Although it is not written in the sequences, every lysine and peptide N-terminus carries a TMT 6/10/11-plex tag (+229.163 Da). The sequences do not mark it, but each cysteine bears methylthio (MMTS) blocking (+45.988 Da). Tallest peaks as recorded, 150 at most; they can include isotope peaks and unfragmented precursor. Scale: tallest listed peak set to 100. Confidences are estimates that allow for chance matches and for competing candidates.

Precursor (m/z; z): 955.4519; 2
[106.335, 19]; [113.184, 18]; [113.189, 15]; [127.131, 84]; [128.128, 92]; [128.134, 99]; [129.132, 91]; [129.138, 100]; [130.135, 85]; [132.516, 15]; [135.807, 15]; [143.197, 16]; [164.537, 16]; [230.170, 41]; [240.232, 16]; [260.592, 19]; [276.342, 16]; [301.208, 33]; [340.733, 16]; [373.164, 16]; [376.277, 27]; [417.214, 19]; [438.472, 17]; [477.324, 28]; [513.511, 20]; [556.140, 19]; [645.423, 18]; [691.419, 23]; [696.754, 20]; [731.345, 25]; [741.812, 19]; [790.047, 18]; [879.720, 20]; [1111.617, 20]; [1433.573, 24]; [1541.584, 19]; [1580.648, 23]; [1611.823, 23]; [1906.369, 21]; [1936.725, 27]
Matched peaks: 376.277: y1+, 477.324: y2+, 691.419: y4+, 301.208: b1+, 731.345: b5+, 1433.573: b11+, 230.170: tag ion, 127.131: reporter ion, 128.128: reporter ion, 128.134: reporter ion, 129.132: reporter ion, 129.138: reporter ion, 130.135: reporter ion
Likeliest peptide: AAEDDEEDDVDTK [high, 90%]
Chemical formula: C72[13C]8H126N16[15N]2O35
Explained intensity: 60%
Bond coverage: 5 of 12
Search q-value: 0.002
Precursor neutral mass: 1908.889 Da
Order not shown by the fragments: A2-D5, E6-D9, V10-D11

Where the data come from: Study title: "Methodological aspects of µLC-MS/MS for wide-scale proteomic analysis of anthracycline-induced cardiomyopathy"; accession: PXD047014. Source organism: Oryctolagus cuniculus. Conditions of this sample: strain: New Zealand White; material: left ventricular myocardium; tmt channels: daunorubicin-treated and saline control, 3 animals each. Protein digestion was performed with trypsin. The peptide ions were fragmented by HCD; the mass spectrometer was Q Exactive.